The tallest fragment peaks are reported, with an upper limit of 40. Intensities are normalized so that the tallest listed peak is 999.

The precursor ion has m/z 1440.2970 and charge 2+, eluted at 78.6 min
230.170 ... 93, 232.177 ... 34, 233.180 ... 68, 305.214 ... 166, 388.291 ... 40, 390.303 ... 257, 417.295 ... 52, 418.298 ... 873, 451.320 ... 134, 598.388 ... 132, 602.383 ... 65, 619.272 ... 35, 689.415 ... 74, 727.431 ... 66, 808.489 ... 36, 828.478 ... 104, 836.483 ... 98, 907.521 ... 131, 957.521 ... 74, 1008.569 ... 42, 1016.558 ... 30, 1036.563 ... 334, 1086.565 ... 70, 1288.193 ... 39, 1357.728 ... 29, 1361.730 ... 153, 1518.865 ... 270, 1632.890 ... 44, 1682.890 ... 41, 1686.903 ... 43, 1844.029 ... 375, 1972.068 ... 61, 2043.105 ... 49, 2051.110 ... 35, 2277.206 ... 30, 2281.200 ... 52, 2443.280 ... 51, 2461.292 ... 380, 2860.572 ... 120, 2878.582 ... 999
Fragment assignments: y1 at 451.320 | y2 at 598.388 | y3 at 727.431 | y4 at 828.478 | y5 at 957.521 | y6 at 1086.565 | y7 at 1518.865 | y10 at 1844.029 | b1 at 418.298 | b3 at 602.383 | b4 at 689.415 | b5 at 836.483 | b6 at 907.521 | b7 at 1036.563 | b10 at 1361.730 | a1 at 390.303 | a5 at 808.489 | a7 at 1008.569 | internal-PSSFAE at 619.272 | internal-PLDK[TMTpro]EE at 1016.558 | whole tag at 305.214
Best hit: [TMTpro]-LPSSFAEPLDK[TMTpro]EETEFK[TMTpro]
Certainty: firm, 99%
Modifications: a TMTpro tag on the N-terminus, a TMTpro tag on K11 and a TMTpro tag on K17 | Molecular formula: C113[13C]21H210N22[15N]6O40 | Theoretical neutral mass: 2878.5786 Da | Error: +0.3 ppm | Matched intensity: 61% | Backbone bonds with an ion: 13 of 16 | Source protein: Microtubule-associated protein 2 (Map2, P15146) | Measured neutral mass: 2878.579 Da | Order taken from the database: P2-S3, P8-D10

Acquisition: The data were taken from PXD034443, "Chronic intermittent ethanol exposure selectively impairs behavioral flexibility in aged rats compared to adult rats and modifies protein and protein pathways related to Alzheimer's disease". Origin (species): Rattus norvegicus. Conditions of this sample: material: hippocampus; time: aged (70 weeks old at start); tmt mix: ethanol gavage and water gavage rats; fraction: 3. The protease here was trypsin. The instrument in this experiment was Q Exactive HF.